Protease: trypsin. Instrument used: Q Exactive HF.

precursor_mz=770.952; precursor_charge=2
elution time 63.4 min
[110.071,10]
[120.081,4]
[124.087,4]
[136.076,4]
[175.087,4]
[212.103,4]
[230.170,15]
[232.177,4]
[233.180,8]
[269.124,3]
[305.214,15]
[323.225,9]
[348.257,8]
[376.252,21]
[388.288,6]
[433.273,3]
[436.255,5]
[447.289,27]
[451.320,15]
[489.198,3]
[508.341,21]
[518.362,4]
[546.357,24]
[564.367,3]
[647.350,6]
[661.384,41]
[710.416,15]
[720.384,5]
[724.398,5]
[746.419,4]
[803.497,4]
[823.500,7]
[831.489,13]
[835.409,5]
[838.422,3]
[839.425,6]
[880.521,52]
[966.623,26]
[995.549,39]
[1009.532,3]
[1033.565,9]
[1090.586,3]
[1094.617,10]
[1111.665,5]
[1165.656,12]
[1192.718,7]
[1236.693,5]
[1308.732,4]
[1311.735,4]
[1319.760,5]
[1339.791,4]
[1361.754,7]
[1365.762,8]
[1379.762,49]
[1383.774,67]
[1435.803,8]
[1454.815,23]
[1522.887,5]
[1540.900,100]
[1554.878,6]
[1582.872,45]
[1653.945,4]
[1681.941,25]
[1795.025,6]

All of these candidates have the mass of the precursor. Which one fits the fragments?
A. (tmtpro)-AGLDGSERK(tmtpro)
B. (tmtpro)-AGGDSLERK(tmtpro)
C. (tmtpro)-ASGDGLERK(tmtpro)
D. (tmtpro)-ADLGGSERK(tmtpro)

Best fit: A
For the b and y ions, the match counts are 10 for A, 5 for B, 4 for C and 7 for D.

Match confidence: confident
Explained peaks:
- whole tag, 305.214
- a(1), 348.257
- b(1), 376.252
- b(2), 433.273
- y(1), 451.320
- a(3), 518.362
- b(3), 546.357
- b(4), 661.384
- y(4), 823.500
- y(5), 880.521
- y(6), 995.549
- b(8), 1090.586
- y(8), 1165.656
- prec, 1540.900